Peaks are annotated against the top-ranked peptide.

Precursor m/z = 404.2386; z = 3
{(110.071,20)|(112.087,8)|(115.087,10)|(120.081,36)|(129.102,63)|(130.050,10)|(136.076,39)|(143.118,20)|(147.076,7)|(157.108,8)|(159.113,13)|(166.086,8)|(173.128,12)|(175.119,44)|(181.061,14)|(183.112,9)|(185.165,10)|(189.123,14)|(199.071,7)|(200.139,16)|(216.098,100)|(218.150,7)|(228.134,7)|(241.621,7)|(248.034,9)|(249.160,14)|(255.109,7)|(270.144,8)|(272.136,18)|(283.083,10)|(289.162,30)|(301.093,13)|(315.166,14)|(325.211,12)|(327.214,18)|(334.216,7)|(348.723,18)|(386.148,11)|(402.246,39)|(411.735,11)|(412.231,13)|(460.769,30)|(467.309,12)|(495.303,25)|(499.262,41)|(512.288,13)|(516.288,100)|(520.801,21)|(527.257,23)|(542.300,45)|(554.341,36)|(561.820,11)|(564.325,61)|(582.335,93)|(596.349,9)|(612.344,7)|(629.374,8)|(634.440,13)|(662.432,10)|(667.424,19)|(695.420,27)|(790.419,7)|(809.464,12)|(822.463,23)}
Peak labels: y1+ = 175.119, y2+ = 289.162, y3+ = 402.246, y4+ = 516.288, y5+ = 629.374, y9++ = 520.801, b3+ = 327.214, b5+ = 495.303, b6+ = 582.335, b7+ = 695.420, b8+ = 809.464, y1-H2O+ = 157.108, y2-NH3+ = 272.136, y4-NH3+ = 499.262, y5-NH3+ = 612.344, y9-NH3++ = 512.288, y10-NH3++ = 561.820, b6-H2O+ = 564.325, a2+ = 143.118, a5+ = 467.309, a6+ = 554.341, a7+ = 667.424, internal-LN-CO = 200.139, internal-LN = 228.134, internal-SLN = 315.166, internal-RPAS = 412.231, imm(R-NH3) = 112.087
Proposed sequence: AVRPASLNLNR (0.99)
PTMs: none; Monoisotopic mass: 1209.6942 Da; Mass error: -0.2 ppm; Bonds covered: 8 of 10; From protein: Dedicator of cytokinesis protein 7 (DOCK7, Q96N67); Position in protein: 883-893; Taxon: Homo sapiens; Observed mass: 1209.694 Da; Order not shown by the fragments: A1-V2, P4-A5

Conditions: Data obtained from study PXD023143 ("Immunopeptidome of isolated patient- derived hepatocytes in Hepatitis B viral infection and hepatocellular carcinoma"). The sample derives from Homo sapiens. Experimental condition: extract: HLA-I bound peptides (immunoprecipitation). No protease was added before measurement. Instrument: Orbitrap Fusion Lumos (fragmentation by HCD).